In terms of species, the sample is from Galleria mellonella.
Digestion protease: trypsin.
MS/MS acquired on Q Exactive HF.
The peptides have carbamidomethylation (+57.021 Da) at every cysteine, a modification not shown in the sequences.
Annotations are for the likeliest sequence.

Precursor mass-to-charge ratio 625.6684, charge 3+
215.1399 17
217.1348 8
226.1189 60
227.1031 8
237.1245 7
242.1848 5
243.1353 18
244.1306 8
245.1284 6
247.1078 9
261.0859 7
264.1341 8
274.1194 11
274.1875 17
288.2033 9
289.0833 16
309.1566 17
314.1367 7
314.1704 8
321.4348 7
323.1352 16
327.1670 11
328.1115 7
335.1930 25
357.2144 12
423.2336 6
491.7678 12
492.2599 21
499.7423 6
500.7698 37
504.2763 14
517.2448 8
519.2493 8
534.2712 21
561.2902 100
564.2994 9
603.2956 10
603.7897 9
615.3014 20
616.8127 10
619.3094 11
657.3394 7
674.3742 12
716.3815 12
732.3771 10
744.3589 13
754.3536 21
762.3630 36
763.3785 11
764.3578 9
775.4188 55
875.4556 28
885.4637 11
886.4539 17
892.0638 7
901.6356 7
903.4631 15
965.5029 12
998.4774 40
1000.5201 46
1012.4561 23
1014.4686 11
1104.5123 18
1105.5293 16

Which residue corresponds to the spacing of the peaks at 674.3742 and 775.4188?
Gap 101.0446: threonine (T), residue mass 101.0477.

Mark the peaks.
215.1399,int TL
226.1189,b2-H2O
227.1031,b2-NH3
242.1848,int KI
243.1353,int IE
244.1306,b2
309.1566,int PQT-H2O
314.1367,int PES
327.1670,int PQT
335.1930,y3
357.2144,b3
491.7678,y9-H2O^2
492.2599,y9-NH3^2
500.7698,y9^2
519.2493,int IEEF
561.2902,y5
615.3014,b5
657.3394,y6-NH3
674.3742,y6
744.3589,b6-H2O
762.3630,b6
775.4188,y7
875.4556,b7
885.4637,y8-H2O
886.4539,y8-NH3
1000.5201,y9

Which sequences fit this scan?
DKIEEFLPQTLPESTK [confident]

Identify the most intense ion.
The ion y5 accounts for m/z 561.2902: the last 5 residues (PESTK), charge 1+.

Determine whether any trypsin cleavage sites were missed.
Uncut after K2; total 1.

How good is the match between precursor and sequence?
A theoretical m/z of 625.6630 puts the error at +8.6 ppm.

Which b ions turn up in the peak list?
b2, b3, b5, b6 and b7.